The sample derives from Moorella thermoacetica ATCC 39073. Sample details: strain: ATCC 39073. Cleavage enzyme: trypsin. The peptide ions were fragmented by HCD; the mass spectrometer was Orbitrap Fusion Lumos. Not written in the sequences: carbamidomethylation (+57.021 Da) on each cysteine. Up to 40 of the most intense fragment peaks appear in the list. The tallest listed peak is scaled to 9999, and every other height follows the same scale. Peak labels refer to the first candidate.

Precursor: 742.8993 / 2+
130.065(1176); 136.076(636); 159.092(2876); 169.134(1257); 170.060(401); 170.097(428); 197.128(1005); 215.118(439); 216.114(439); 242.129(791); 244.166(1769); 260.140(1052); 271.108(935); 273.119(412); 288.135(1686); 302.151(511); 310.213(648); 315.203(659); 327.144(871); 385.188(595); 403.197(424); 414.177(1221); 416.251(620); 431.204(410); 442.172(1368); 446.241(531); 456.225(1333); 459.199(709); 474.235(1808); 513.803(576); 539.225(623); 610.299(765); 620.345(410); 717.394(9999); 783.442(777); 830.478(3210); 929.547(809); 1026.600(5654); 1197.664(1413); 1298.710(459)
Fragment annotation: 244.166: y(2) +PK, 315.203: y(3) +A, 416.251: y(4) +T, 620.345: y(6) +GF, 717.394: y(7) +P, 830.478: y(8) +L, 929.547: y(9) +V, 1026.600: y(10) +P, 513.803: y(10)^2, 1197.664: y(12) +GN, 1298.710: y(13) +T, 288.135: b(2) +WT, 459.199: b(4) +GN, 327.144: b(3)-H2O, 442.172: b(4)-NH3, 539.225: b(5)-NH3, 260.140: a(2), 431.204: a(4), 169.134: PV-CO internal, 197.128: PV internal, 273.119: TGN internal, 302.151: PGF internal, 310.213: PVL internal, 403.197: PGFT internal, 474.235: PGFTA internal, 159.092: W immonium
Proposed sequence: WTGNPVLPGFTAPK
Chance of being right: 99%
Mass error: +1.1 ppm
Explained intensity: 80%
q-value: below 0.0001
Protein: Xylulose kinase (xylB, Q2RGW8)
Neutral mass: 1483.784 Da
Stretches of unproven order: G3-N4, G9-F10, P13-K14